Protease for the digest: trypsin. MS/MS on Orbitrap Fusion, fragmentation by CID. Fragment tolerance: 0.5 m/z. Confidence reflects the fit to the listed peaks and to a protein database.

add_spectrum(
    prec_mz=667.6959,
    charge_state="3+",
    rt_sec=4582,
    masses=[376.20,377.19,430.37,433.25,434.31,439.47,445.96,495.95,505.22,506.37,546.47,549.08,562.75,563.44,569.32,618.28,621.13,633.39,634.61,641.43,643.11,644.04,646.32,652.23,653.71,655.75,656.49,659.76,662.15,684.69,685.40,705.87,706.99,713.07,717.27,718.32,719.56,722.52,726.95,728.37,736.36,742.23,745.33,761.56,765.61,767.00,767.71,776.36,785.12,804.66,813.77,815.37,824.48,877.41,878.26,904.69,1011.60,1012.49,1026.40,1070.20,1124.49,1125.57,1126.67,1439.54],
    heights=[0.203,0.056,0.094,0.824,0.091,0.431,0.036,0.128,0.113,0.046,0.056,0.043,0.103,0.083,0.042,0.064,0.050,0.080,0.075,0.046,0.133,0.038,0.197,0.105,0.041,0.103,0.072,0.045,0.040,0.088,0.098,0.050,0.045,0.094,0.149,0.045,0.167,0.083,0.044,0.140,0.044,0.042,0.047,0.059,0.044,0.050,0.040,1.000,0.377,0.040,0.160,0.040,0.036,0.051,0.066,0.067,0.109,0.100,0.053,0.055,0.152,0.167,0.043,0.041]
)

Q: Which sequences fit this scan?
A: C[Carbamidomethyl]DISLQFFLPFSLGK[TMT6plex] (confidence 99%)

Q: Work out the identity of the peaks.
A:
376.20 → y1
377.19 → y1 isotope
433.25 → y2
434.31 → y2 isotope
439.47 → y6++
495.95 → y7++
546.47 → y3
562.75 → b9++
569.32 → y8++
633.39 → y4
643.11 → y9++
684.69 → b11++
717.27 → b6
718.32 → b6 isotope
719.56 → b12-H2O++
728.37 → b12++
776.36 → b13-H2O++
785.12 → b13++
813.77 → b14++
877.41 → y6
1124.49 → b9

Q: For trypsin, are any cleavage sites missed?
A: None present.

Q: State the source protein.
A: X-ray repair cross-complementing protein 5 (XRCC5, P13010), residues 157 to 171.

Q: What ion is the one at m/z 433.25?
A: The peak at m/z 433.25 is the ion y2, which here means the last 2 residues (GK), charge 1+.